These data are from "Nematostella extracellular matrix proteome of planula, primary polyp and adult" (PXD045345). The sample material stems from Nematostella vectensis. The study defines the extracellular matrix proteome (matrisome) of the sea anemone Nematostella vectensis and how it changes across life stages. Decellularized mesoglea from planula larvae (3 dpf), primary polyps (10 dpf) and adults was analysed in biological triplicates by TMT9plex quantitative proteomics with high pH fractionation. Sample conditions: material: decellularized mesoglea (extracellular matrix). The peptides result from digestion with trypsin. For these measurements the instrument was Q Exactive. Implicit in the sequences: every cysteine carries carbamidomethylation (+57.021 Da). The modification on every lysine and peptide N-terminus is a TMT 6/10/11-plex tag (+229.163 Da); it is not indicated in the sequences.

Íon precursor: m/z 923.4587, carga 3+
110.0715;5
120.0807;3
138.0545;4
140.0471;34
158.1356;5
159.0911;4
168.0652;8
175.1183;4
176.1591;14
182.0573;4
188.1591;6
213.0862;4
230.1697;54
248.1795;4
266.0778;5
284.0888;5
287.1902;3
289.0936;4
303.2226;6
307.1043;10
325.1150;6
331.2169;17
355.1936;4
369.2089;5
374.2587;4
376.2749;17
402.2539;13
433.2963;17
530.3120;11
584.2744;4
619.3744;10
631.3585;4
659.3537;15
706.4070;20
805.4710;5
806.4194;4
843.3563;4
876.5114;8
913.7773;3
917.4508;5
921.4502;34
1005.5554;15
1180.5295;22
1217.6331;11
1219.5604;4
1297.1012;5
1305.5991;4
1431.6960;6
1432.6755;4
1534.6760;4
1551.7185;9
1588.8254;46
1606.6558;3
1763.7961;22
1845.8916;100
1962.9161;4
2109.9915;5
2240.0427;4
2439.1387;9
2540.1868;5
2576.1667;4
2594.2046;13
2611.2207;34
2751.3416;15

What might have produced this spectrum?
TAQEFDGSDSGARPDEAVSWGK - 99%

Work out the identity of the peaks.
- 120.0807: immonium F
- 159.0911: immonium W
- 213.0862: internal-PD
- 230.1697: whole tag
- 303.2226: a1+
- 331.2169: b1+
- 374.2587: a2+
- 376.2749: y1+
- 402.2539: b2+
- 433.2963: y2+
- 530.3120: b3+
- 619.3744: y3+
- 631.3585: a4+
- 659.3537: b4+
- 706.4070: y4+
- 805.4710: y5+
- 806.4194: b5+
- 876.5114: y6+
- 917.4508: precursor-H2O+++
- 921.4502: b6+
- 1005.5554: y7+
- 1180.5295: b9+
- 1217.6331: y9+
- 1219.5604: y21++
- 1551.7185: b13+
- 1588.8254: y13+
- 1763.7961: b15+
- 1962.9161: y17+
- 2109.9915: y18+